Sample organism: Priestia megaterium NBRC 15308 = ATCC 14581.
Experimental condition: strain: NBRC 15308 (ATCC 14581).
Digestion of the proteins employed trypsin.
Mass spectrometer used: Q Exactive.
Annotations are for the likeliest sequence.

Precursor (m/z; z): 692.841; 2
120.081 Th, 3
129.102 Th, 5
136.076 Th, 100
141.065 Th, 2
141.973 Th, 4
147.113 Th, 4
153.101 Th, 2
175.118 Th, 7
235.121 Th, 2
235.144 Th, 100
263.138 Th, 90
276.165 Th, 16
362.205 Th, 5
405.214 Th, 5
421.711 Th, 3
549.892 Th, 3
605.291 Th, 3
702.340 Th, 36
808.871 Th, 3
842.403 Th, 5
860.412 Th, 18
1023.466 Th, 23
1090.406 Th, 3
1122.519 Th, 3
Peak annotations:
ion	m/z
y1+	175.12
y2+	276.17
y3+	405.21
y5+	605.29
y6+	702.34
y8+	860.41
y9+	1023.47
b2+	263.14
b3+	362.21
y8-H2O+	842.40
y8-H2O++	421.71
a2+	235.14
imm(Y)	136.08
Putative IDs:
* VYVYGTPAEETR [99%]
Mods: none
Formula: C62H93N15O21
Theoretical neutral mass: 1383.6670 Da
Intensity explained: 93%
Cleavages seen: 8 of 11
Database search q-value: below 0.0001
Precursor neutral mass: 1383.667 Da